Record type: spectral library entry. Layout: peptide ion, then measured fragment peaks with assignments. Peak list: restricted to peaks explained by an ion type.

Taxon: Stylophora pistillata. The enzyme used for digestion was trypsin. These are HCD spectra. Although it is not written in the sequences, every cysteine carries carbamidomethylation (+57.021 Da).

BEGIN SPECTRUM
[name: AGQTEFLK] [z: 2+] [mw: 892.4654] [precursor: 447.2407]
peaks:
mz=120.081 int=21 [imm F]
mz=129.066 int=65 [b2]
mz=129.102 int=53 [y1-H2O]
mz=130.086 int=33 [y1-NH3]
mz=147.113 int=62 [y1]
mz=186.087 int=22 [internal-GQ]
mz=213.089 int=6 [internal-TE-H2O]
mz=231.098 int=19 [internal-TE]
mz=257.125 int=8 [b3]
mz=260.197 int=29 [y2]
mz=261.159 int=5 [internal-FL]
mz=374.205 int=45 [y6-H2O²⁺]
mz=378.167 int=24 [internal-TEF]
mz=402.715 int=5 [y7-H2O²⁺]
mz=403.207 int=6 [y7-NH3²⁺]
mz=407.264 int=39 [y3]
mz=518.300 int=7 [y4-H2O]
mz=536.307 int=22 [y4]
mz=637.355 int=100 [y5]
mz=747.409 int=9 [y6-H2O]
mz=748.394 int=39 [y6-NH3]
mz=765.412 int=18 [y6]
mz=804.419 int=8 [y7-H2O]
mz=805.408 int=19 [y7-NH3]
mz=822.435 int=59 [y7]
END SPECTRUM
Posterior probability: 99%

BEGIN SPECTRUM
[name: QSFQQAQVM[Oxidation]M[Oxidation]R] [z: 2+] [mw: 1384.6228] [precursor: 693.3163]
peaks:
mz=120.081 int=100 [imm F]
mz=175.119 int=65 [y1]
mz=198.088 int=28 [b2-H2O]
mz=199.071 int=25 [b2-NH3]
mz=216.098 int=30 [b2]
mz=258.156 int=20 [y2-CH4SO]
mz=322.154 int=23 [y2]
mz=340.152 int=26 [y5-NH3²⁺]
mz=345.155 int=21 [b3-H2O]
mz=346.140 int=11 [b3-NH3]
mz=363.164 int=46 [b3]
mz=469.188 int=36 [y3]
mz=474.201 int=30 [b4-NH3]
mz=504.260 int=27 [y4-CH4SO]
mz=602.257 int=32 [b5-NH3]
mz=632.312 int=39 [y5-CH4SO]
mz=673.287 int=22 [b6-NH3]
mz=684.314 int=61 [precursor-H2O²⁺]
mz=696.313 int=44 [y5]
mz=703.354 int=74 [y6-CH4SO]
mz=767.343 int=74 [y6]
mz=831.414 int=63 [y7-CH4SO]
mz=895.413 int=50 [y7]
mz=959.473 int=33 [y8-CH4SO]
mz=1023.464 int=26 [y8]
END SPECTRUM
Posterior probability: 99%

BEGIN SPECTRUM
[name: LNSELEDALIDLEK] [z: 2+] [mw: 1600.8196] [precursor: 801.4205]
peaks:
mz=129.102 int=32 [y1-H2O]
mz=130.086 int=8 [y1-NH3]
mz=147.113 int=31 [y1]
mz=185.130 int=5 [internal-AL]
mz=187.070 int=5 [internal-DA]
mz=189.087 int=7 [internal-SE-CO]
mz=200.139 int=18 [a2]
mz=202.081 int=28 [internal-NS]
mz=211.107 int=33 [b2-NH3]
mz=215.139 int=19 [internal-EL-CO]
mz=217.082 int=20 [internal-SE]
mz=227.175 int=7 [internal-LI]
mz=228.134 int=93 [b2]
mz=243.133 int=18 [internal-EL]
mz=258.145 int=17 [y2-H2O]
mz=276.156 int=18 [y2]
mz=297.155 int=20 [b3-H2O]
mz=300.156 int=5 [internal-DAL]
mz=312.154 int=15 [internal-SEL-H2O]
mz=315.166 int=25 [b3]
mz=330.167 int=17 [internal-SEL]
mz=331.125 int=18 [internal-NSE]
mz=358.158 int=5 [internal-LED]
mz=389.238 int=27 [y3]
mz=426.199 int=22 [b4-H2O]
mz=427.184 int=28 [b4-NH3]
mz=429.198 int=8 [internal-LEDA]
mz=444.208 int=25 [b4]
mz=504.266 int=61 [y4]
mz=617.353 int=37 [y5]
mz=730.438 int=28 [y6]
mz=916.501 int=72 [y8]
mz=1027.526 int=15 [y9-H2O]
mz=1045.541 int=100 [y9]
mz=1158.626 int=74 [y10]
mz=1287.677 int=28 [y11]
mz=1374.709 int=53 [y12]
mz=1488.727 int=7 [y13]
END SPECTRUM
Posterior probability: 99%

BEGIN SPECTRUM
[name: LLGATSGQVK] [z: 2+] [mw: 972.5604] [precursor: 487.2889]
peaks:
mz=129.102 int=22 [y1-H2O]
mz=130.086 int=4 [y1-NH3]
mz=147.112 int=11 [y1]
mz=199.180 int=62 [a2]
mz=227.174 int=21 [b2]
mz=242.150 int=3 [internal-LGA]
mz=246.181 int=2 [y2]
mz=284.196 int=4 [b3]
mz=431.260 int=7 [y4]
mz=518.288 int=9 [y5]
mz=619.341 int=13 [y6]
mz=690.372 int=4 [y7]
mz=747.398 int=100 [y8]
mz=860.490 int=16 [y9]
END SPECTRUM
Posterior probability: 99%

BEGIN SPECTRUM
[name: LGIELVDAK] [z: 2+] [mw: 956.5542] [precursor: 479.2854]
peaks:
mz=129.102 int=68 [y1-H2O]
mz=130.086 int=18 [y1-NH3]
mz=143.118 int=35 [a2]
mz=147.113 int=35 [y1]
mz=171.113 int=39 [b2]
mz=185.165 int=37 [internal-LV-CO]
mz=200.140 int=17 [y2-H2O]
mz=201.123 int=12 [y2-NH3]
mz=213.160 int=18 [internal-LV]
mz=215.102 int=5 [internal-VD]
mz=215.139 int=16 [internal-IE-CO]
mz=218.150 int=56 [y2]
mz=225.124 int=4 [internal-IE-H2O]
mz=243.133 int=25 [internal-IE]
mz=284.197 int=20 [b3]
mz=300.156 int=16 [internal-GIE]
mz=333.178 int=32 [y3]
mz=413.239 int=15 [b4]
mz=432.243 int=23 [y4]
mz=656.355 int=33 [y6-H2O]
mz=674.373 int=76 [y6]
mz=787.458 int=26 [y7]
mz=844.477 int=100 [y8]
END SPECTRUM
Posterior probability: 99%